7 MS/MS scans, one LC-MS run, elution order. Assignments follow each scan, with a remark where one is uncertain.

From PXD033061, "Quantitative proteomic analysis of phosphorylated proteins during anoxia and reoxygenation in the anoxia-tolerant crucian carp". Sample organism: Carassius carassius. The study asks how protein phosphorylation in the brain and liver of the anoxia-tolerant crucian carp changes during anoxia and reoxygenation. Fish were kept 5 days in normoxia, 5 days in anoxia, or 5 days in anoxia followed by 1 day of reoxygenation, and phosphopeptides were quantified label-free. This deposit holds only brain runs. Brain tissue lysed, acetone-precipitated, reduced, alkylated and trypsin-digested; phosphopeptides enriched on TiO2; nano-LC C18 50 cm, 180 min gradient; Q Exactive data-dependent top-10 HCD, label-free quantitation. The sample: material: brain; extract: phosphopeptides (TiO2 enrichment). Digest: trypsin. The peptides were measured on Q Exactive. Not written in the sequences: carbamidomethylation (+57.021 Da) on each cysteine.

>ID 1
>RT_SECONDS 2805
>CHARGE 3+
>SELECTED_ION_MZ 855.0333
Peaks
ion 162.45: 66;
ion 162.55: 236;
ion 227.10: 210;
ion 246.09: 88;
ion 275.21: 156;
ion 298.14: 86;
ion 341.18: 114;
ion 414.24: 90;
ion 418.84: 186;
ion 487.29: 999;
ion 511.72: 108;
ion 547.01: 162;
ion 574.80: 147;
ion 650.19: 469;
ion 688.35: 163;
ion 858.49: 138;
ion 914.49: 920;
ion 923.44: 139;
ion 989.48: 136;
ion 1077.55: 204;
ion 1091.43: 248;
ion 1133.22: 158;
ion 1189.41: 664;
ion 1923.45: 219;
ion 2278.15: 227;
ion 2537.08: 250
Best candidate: KQQEYDS(+79.97)DDPEAYGGEAIPDKK
ID confidence: more likely than not, 80%
Alternative assignments: KQQEY(+79.97)DSDDPEAYGGEAIPDKK (less likely, 5%)
The peaks do not settle the modification site.
Measured neutral mass: 2562.078 Da
Peak labels (best match):
m/z 227.10: int(PE)
m/z 275.21: y2
m/z 298.14: int(PEA)
m/z 341.18: int(PDK)
m/z 487.29: y4
m/z 574.80: y11(2+)
m/z 914.49: y9
m/z 1077.55: y10
m/z 1091.43: b9-98
m/z 1189.41: b9

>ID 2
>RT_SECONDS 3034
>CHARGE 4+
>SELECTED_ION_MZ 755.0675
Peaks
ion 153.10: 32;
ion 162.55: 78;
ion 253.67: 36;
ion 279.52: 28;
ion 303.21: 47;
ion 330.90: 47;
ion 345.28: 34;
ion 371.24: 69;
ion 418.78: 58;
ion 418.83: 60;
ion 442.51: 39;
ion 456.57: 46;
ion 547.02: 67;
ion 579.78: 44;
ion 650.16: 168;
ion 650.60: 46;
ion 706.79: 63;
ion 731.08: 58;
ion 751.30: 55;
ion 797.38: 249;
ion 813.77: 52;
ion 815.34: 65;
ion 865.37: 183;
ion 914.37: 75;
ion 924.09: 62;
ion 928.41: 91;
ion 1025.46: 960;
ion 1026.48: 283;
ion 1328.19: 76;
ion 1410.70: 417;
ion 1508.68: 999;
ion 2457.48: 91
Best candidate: KGGKPGSANYES(+79.97)DEEESFPMSYDEKR
ID confidence: about even, 45%
Alternative assignments: KGGKPGS(+79.97)ANYESDEEESFPMSYDEKR (less likely, 30%); KGGKPGSANYESDEEES(+79.97)FPMSYDEKR (less likely, 10%); something unlisted (less likely, 15%)
The peaks do not settle the modification site.
Measured neutral mass: 3016.241 Da
Peak labels (best match):
m/z 303.21: y2
m/z 371.24: b4
m/z 579.78: b12-98(2+)
m/z 797.38: y6
m/z 815.34: b15(2+)
m/z 914.37: b17-18(2+)
m/z 928.41: y7
m/z 1025.46: y8

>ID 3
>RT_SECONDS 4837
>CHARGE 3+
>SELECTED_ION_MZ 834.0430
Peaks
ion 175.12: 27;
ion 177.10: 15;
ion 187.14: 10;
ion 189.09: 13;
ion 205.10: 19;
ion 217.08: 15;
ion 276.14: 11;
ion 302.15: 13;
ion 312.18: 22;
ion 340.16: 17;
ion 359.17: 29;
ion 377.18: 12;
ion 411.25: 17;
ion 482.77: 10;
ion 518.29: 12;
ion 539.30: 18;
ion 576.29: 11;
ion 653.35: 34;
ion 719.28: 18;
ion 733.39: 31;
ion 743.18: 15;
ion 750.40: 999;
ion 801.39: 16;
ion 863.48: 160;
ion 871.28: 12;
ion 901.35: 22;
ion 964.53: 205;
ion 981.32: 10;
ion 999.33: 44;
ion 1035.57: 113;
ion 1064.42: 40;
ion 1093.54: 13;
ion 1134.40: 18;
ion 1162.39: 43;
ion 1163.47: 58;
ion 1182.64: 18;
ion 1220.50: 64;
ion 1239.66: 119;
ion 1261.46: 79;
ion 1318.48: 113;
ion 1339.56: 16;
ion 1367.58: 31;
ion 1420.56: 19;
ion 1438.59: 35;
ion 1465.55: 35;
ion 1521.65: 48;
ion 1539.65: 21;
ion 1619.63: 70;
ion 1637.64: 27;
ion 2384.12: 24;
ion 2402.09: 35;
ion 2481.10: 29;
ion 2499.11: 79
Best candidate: SEDS(+79.97)EDKQYVGFATLPNQVHR
ID confidence: almost certain, 99%
Alternative assignments: none close
Chemical formula: C104H159N30O40P; Cleavages seen: 16 of 20; Measured neutral mass: 2499.107 Da
Peak labels:
m/z 175.12: y1
m/z 177.10: int(GF-28)
m/z 189.09: a2
m/z 205.10: int(GF)
m/z 217.08: b2
m/z 276.14: int(GFA)
m/z 312.18: y2
m/z 340.16: int(PNQ)
m/z 377.18: int(GFAT)
m/z 411.25: y3
m/z 482.77: y8(2+)
m/z 518.29: y9(2+)
m/z 539.30: y4
m/z 576.29: int(PNQVH)
m/z 653.35: y5
m/z 743.18: b6
m/z 750.40: y6
m/z 801.39: precursor-98(3+)
m/z 863.48: y7
m/z 871.28: b7
m/z 901.35: b8-98
m/z 964.53: y8
m/z 981.32: b8-18
m/z 999.33: b8
m/z 1035.57: y9
m/z 1064.42: b9-98
m/z 1093.54: y19-98(2+)
m/z 1134.40: a9
m/z 1162.39: b9
m/z 1182.64: y10
m/z 1220.50: b11-98
m/z 1239.66: y11
m/z 1261.46: b10
m/z 1318.48: b11
m/z 1367.58: b12-98
m/z 1465.55: b12
m/z 1539.65: b14-98
m/z 1619.63: b14-18
m/z 1637.64: b14

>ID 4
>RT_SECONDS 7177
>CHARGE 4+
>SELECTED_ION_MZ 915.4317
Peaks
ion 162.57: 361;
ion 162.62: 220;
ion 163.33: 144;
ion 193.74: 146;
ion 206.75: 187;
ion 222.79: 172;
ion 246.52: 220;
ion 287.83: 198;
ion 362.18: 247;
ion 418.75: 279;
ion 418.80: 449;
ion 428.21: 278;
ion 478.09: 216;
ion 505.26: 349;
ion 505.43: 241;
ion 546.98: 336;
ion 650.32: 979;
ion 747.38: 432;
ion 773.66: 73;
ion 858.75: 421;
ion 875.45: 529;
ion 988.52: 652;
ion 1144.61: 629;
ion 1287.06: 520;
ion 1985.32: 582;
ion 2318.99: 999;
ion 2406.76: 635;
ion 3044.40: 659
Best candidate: RDTRPNDQRDGVS(+79.97)PEAGDASNPVGVLQELAMQR
ID confidence: about even, 50%
Alternative assignments: RDTRPNDQRDGVSPEAGDAS(+79.97)NPVGVLQELAMQR (less likely, 10%); something unlisted (about even, 40%)
The peaks do not settle the modification site.
Measured neutral mass: 3657.698 Da
Peak labels (best match):
m/z 362.18: b6-17(2+)
m/z 428.21: b7(2+)
m/z 505.26: y4
m/z 747.38: y6
m/z 773.66: b21(3+)
m/z 875.45: y7
m/z 988.52: y8
m/z 1144.61: y10
m/z 2318.99: b21

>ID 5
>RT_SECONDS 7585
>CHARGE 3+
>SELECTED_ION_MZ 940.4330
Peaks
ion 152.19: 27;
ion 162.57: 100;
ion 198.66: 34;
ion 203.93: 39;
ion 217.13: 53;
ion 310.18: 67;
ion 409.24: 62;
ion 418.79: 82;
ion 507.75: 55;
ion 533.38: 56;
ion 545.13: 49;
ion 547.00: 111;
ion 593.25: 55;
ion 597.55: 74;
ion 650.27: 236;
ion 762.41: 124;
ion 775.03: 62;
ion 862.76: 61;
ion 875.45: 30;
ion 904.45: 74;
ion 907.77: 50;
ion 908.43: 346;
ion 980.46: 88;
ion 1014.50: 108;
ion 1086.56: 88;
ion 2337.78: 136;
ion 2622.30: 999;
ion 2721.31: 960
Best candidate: S(+79.97)ISRISSGS(+79.97)NPFLDIAHDPNAAVYK
ID confidence: less likely, 5%
Alternative assignments: S(+79.97)ISRIS(+79.97)SGSNPFLDIAHDPNAAVYK (less likely, 5%); S(+79.97)ISRISS(+79.97)GSNPFLDIAHDPNAAVYK (less likely, 5%); S(+79.97)IS(+79.97)RISSGSNPFLDIAHDPNAAVYK (less likely, 5%); something unlisted (more likely than not, 80%)
The peaks do not settle the modification site.
Measured neutral mass: 2818.277 Da
Peak labels (best match):
m/z 310.18: y2
m/z 409.24: y3
m/z 507.75: y9(2+)
m/z 762.41: y7
m/z 907.77: precursor-98(3+)
m/z 980.46: b18-98(2+)
m/z 1014.50: y9

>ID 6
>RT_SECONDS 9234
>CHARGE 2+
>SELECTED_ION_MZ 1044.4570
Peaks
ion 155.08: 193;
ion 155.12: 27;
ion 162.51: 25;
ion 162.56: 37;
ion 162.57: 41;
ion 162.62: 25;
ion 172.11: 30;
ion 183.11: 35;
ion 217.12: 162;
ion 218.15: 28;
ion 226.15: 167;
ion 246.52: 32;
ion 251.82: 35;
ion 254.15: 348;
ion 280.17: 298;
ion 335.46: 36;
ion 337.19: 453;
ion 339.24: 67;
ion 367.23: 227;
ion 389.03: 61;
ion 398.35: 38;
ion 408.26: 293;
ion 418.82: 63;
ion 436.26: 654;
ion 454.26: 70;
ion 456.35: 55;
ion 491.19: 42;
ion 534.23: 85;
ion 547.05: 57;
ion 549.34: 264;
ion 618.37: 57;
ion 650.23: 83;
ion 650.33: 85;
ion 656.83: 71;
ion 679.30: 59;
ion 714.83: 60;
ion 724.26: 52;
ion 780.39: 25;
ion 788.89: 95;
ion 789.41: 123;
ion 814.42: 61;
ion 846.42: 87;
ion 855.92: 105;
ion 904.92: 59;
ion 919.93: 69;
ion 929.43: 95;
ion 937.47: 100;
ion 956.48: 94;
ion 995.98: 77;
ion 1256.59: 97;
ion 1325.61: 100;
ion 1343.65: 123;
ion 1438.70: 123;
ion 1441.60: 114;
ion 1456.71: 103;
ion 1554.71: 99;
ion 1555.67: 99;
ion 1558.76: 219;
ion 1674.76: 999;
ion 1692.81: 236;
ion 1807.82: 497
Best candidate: S(+79.97)LPGVLSGSSS(+79.97)PHLGTAYTP
ID confidence: about even, 60%
Alternative assignments: S(+79.97)LPGVLSGSS(+79.97)SPHLGTAYTP (less likely, 15%); S(+79.97)LPGVLSGS(+79.97)SSPHLGTAYTP (less likely, 10%); something unlisted (less likely, 15%)
The peaks do not settle the modification site.
Measured neutral mass: 2086.899 Da
Peak labels (best match):
m/z 183.11: b2-98
m/z 217.12: y2
m/z 254.15: int(PGV)
m/z 280.17: b3-98
m/z 337.19: b4-98
m/z 367.23: int(LPGV)
m/z 436.26: b5-98
m/z 454.26: int(PGVLS)
m/z 534.23: b5
m/z 549.34: b6-98
m/z 956.48: y9
m/z 1256.59: y13-98
m/z 1441.60: y14
m/z 1456.71: y15-98
m/z 1807.82: y18

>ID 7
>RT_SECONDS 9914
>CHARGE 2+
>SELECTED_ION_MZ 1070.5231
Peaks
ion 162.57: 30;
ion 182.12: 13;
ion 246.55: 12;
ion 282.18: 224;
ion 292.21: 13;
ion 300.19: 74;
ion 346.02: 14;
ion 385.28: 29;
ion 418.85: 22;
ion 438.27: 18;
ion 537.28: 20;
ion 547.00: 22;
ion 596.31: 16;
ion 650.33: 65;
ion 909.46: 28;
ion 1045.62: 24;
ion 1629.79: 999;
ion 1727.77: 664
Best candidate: VSIIPPTALNSIDS(+79.97)DGFWK
ID confidence: less likely, 30%
Alternative assignments: VSIIPPTALNS(+79.97)IDSDGFWK (less likely, 25%); VSIIPPT(+79.97)ALNSIDSDGFWK (less likely, 5%); something unlisted (about even, 40%)
The peaks do not settle the modification site.
Measured neutral mass: 2139.032 Da
Peak labels (best match):
m/z 282.18: b3-18
m/z 300.19: b3
m/z 537.28: y4
m/z 1629.79: y15-98
m/z 1727.77: y15